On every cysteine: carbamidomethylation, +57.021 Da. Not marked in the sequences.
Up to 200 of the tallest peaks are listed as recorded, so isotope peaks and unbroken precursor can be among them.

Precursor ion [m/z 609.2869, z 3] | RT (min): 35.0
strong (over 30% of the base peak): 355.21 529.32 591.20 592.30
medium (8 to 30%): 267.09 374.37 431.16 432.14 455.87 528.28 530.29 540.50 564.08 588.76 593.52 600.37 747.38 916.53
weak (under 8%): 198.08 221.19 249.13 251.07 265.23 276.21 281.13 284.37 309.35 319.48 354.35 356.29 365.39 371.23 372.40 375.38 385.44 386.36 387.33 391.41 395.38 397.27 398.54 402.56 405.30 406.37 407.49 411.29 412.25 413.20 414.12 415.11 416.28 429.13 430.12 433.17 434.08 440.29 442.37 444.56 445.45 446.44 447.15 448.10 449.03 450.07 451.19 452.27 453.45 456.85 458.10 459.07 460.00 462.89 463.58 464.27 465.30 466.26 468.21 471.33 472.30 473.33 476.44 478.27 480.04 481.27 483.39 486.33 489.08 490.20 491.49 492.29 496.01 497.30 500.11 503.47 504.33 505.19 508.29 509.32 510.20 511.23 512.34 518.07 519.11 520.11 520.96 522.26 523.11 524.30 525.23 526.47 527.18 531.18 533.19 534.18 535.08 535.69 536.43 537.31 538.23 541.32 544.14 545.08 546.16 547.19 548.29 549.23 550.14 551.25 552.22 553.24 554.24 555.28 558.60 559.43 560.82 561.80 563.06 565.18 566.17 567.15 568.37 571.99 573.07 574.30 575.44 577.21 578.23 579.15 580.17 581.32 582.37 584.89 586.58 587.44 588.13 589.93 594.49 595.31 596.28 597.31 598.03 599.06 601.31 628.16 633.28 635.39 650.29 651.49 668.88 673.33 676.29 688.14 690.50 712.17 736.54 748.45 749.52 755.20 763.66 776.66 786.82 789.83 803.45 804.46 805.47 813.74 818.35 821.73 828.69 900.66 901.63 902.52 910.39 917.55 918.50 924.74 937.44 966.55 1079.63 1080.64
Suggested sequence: GLEWM[+15.9949]GIIYPGDSDTR - probable, 90%
PTMs: oxidation on M5
Molecular formula: C80H120N20O27S
Calculated mass: 1824.8353 Da
Explained intensity: 15%
Backbone bonds with an ion: 5 of 15
Protein: Immunoglobulin heavy variable 5-51 (IGHV5-51, A0A0C4DH38)
Species: Homo sapiens
Residues whose order the peaks leave open: G1-I7, G11-D14, T15-R16
What each peak is: 276.21 y2+, 374.37 y7++ or y3-NH3+, 455.87 y8++, 512.34 y9++, 540.50 b9++, 650.29 y6+, 651.49 y6+ M+1, 747.38 y7+, 748.45 y7+ M+1, 803.45 b7+, 804.46 b7+ M+1, 910.39 y8+, 916.53 b8+, 917.55 b8+ M+1, 1079.63 b9+, 1080.64 b9+ M+1

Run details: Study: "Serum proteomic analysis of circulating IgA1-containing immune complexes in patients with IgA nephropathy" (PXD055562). Source species: Homo sapiens. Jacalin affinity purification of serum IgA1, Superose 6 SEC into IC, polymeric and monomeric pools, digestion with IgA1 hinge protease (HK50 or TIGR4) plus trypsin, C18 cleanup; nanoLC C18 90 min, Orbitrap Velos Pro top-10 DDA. Sample details: material: blood serum. Cleaved with trypsin. Instrument | LTQ Orbitrap Velos. Low-resolution MS/MS; allow 0.5 m/z on fragment masses.